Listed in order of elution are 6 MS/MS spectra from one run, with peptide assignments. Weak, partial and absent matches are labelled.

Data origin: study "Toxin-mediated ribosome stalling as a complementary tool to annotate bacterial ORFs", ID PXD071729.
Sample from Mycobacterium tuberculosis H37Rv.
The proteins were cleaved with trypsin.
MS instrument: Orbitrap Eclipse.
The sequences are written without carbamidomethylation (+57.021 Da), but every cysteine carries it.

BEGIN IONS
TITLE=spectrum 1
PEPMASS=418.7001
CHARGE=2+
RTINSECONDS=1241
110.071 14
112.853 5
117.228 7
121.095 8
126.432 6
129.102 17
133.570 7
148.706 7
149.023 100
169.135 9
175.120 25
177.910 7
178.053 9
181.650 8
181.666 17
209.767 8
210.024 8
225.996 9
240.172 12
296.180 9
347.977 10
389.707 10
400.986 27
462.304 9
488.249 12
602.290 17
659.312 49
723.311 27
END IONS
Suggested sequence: none found

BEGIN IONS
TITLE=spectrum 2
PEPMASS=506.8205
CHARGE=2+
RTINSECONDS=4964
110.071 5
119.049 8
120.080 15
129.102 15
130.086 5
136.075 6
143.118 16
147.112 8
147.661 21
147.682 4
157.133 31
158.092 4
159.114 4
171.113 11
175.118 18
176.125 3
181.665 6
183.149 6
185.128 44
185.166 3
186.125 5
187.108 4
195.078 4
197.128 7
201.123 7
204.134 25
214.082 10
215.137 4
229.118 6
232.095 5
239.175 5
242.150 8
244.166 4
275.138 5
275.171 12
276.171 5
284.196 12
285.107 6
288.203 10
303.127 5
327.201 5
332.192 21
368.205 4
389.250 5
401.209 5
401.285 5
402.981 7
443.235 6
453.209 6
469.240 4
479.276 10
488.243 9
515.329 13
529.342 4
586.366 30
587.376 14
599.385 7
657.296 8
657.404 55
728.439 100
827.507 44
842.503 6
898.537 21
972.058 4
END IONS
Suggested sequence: none found
Some peaks fit a peptide that may have been co-isolated: LAVAAANLLR, 2+, precursor 506.32. Ions: y1 175.118, b2 185.128, b3 284.196, y2 288.203, y3 401.285, y4 515.329, y5 586.366, y6 657.404, y7 728.439, y8 827.507

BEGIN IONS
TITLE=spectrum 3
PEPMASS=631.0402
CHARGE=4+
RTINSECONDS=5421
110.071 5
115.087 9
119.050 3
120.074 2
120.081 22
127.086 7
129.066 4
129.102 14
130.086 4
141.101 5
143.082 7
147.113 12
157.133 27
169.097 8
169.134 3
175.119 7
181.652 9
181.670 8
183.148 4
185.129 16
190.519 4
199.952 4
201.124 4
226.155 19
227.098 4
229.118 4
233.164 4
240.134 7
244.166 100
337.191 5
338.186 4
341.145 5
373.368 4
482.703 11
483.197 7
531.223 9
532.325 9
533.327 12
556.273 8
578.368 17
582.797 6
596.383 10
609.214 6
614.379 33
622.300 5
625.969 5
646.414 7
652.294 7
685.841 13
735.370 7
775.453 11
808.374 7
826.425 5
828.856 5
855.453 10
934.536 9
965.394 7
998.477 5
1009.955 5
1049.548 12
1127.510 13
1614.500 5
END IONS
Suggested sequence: not identified

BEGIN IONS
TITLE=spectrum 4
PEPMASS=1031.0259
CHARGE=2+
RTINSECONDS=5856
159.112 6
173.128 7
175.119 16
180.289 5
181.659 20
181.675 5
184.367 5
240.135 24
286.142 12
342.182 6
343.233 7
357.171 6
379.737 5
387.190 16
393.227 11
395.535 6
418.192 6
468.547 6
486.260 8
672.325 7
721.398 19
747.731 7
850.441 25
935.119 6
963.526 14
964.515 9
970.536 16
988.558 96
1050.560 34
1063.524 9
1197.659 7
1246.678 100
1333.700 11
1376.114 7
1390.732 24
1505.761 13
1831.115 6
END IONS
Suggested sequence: unknown
Some peaks fit a peptide that may have been co-isolated: VTGLDADGSPVSIEGTGLFAR, 2+, precursor 1031.53. Ions: y1 175.119, y3 393.227, b7 672.325, y7 721.398, y8 850.441, y9 963.526, y10 1050.560, y12 1246.678, y14 1390.732, y15 1505.761

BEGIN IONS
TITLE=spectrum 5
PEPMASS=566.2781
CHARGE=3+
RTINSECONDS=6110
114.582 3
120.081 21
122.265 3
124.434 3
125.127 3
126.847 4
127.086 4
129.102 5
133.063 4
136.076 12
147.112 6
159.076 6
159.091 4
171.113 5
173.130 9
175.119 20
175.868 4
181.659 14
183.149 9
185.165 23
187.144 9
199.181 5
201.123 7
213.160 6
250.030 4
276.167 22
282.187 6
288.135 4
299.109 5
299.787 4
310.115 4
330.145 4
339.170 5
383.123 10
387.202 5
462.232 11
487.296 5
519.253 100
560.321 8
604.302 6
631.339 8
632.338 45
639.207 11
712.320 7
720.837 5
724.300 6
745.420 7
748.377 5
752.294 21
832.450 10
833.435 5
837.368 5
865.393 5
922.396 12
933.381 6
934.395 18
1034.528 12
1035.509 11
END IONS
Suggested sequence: no reliable match

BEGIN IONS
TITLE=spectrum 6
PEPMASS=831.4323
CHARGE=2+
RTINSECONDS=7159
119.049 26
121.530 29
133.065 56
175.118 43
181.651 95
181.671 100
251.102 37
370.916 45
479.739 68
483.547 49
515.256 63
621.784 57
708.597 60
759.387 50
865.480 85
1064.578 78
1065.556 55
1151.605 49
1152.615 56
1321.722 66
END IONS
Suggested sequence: not identified